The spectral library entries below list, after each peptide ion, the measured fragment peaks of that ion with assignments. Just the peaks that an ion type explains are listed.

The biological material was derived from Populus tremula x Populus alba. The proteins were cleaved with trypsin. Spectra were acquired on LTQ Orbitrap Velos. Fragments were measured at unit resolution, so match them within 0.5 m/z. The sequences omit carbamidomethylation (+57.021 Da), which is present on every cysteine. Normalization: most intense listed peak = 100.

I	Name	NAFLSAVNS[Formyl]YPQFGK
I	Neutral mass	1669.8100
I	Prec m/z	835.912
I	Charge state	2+
333.17,20 (b3); 351.25,13 (y3); 446.22,20 (b4); 576.35,100 (y5); 577.33,18 (y5 M+1)
586.37,11 (b6-H2O); 604.31,12 (b6); 686.47,14 (b7-NH3); 703.49,35 (b7); 739.43,21 (y6)
743.38,25 (y13^2+); 817.38,41 (b8); 854.40,18 (y7); 932.59,18 (b9); 968.49,81 (y8)
969.53,46 (y8 M+1); 1067.64,56 (y9); 1068.61,29 (y9 M+1); 1078.52,15 (b10-NH3); 1095.67,23 (b10)
1138.73,34 (y10); 1139.74,28 (y10 M+1); 1225.63,71 (y11); 1226.77,42 (y11 M+1); 1320.71,12 (b12)
1321.79,9 (b12 M+1); 1338.85,41 (y12); 1339.90,21 (y12 M+1); 1467.83,23 (b13 or y13-H2O)
Assignment confidence: probable